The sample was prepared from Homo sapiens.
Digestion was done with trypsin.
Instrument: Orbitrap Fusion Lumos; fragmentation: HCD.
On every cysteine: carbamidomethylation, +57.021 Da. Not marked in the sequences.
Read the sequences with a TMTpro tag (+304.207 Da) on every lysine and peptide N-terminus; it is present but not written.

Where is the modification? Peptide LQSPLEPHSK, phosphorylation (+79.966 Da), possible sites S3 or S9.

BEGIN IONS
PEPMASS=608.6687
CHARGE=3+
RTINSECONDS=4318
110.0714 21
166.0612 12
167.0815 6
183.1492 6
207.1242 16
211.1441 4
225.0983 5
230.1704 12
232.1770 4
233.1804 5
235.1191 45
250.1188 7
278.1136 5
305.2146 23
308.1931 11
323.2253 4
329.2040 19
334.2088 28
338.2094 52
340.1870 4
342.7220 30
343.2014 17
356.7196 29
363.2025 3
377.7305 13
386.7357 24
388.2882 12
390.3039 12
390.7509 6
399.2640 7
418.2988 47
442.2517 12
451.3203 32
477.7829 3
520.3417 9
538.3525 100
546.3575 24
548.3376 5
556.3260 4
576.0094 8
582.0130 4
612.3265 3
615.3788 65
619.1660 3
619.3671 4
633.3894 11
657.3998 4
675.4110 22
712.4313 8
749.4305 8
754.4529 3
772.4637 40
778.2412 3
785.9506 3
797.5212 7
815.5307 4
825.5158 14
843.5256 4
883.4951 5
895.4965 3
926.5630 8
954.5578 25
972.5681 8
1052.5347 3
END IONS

The site that agrees with y3++ at 338.2094, y2 at 538.3525 and y4 at 772.4637 is S3 and not S9. Result: site S3, LQS(+79.97)PLEPHSK.

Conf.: 0.99
Peak annotations: 538.3525: y2, 615.3788: b3-H3PO4, 338.2094: y3++, 418.2988: b1, 235.1191: int(PH), 772.4637: y4, 451.3203: y1, 954.5578: b6-H3PO4, 546.3575: b2, 386.7357: y4++, 305.2146: whole tag, 675.4110: y3, 110.0714: imm(H), 329.2040: y3-H2O++, 207.1242: int(PH-CO), 825.5158: b5-H3PO4, 377.7305: y4-H2O++, 442.2517: y5-H2O++, 390.3039: a1, 520.3417: y2-H2O, 712.4313: b4-H3PO4, 576.0094: prec-H3PO4+++, 183.1492: int(PL-CO), 883.4951: y5-H2O, 225.0983: int(HS), 211.1441: int(PL), 340.1870: int(PLE), 657.3998: y3-H2O, 556.3260: y7++, 1052.5347: b6, 754.4529: y4-H2O